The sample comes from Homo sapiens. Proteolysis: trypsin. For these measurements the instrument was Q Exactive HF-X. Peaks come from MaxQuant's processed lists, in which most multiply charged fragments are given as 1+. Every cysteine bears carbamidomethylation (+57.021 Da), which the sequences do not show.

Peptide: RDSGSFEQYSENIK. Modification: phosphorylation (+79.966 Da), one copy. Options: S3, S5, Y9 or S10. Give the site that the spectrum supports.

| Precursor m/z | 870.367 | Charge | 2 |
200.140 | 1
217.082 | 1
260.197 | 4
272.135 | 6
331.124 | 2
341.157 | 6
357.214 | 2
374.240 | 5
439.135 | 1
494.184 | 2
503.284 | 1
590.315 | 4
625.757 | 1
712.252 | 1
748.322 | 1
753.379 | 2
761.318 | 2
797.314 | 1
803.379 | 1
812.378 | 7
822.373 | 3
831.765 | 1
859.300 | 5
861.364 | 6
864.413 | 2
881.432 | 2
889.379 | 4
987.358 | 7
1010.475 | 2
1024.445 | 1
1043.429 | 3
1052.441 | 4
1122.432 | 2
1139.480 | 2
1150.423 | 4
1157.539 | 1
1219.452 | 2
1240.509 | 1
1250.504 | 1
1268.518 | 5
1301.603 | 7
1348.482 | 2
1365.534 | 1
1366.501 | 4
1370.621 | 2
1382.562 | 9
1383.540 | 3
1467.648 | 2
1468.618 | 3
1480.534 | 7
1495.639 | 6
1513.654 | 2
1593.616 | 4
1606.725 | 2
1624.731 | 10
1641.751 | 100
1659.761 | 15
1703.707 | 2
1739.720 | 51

site: S3 | peptide: RDS(ph)GSFEQYSENIK. Ion evidence (b(3) at 439.135 and y(11) at 1301.603) fits S3, not S5. Checked against b(7) at 859.300, b(8) at 987.358 and y(11) at 1301.603: S3 fits, no fit for Y9. Supporting ion data: b(7) at 859.300, b(8) at 987.358 and y(11) at 1301.603. Fit: S3, not S10.

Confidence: confident, 99%
Fragment matches: 260.197 is y(2) +IK; 374.240 is y(3) +N; 503.284 is y(4) +E; 590.315 is y(5) +S; 753.379 is y(6) +Y; 881.432 is y(7) +Q; 1010.475 is y(8) +E; 1157.539 is y(9) +F; 1301.603 is y(11) +GS; 1468.618 is y(12) +S(ph); 272.135 is b(2) +RD; 439.135 is b(3) +S(ph); 859.300 is b(7); 987.358 is b(8) +Q; 494.184 is b(8)^2+; 1150.423 is b(9) +Y; 1366.501 is b(11) +SE; 1480.534 is b(12) +N; 1593.616 is b(13) +I; 797.314 is b(13)^2+; 357.214 is y(3)-NH3; 864.413 is y(7)-NH3; 1370.621 is y(12)-H3PO4; 341.157 is b(3)-H3PO4; 712.252 is b(6)-H2O; 761.318 is b(7)-H3PO4; 889.379 is b(8)-H3PO4; 1052.441 is b(9)-H3PO4; 1139.480 is b(10)-H3PO4; 1219.452 is b(10)-H2O; 1268.518 is b(11)-H3PO4; 1348.482 is b(11)-H2O; 1382.562 is b(12)-H3PO4; 1495.639 is b(13)-H3PO4; 748.322 is b(13)-H3PO4^2+; 1122.432 is a(9); 861.364 is precursor-H2O^2+; 1739.720 is precursor; 331.124 is int SEN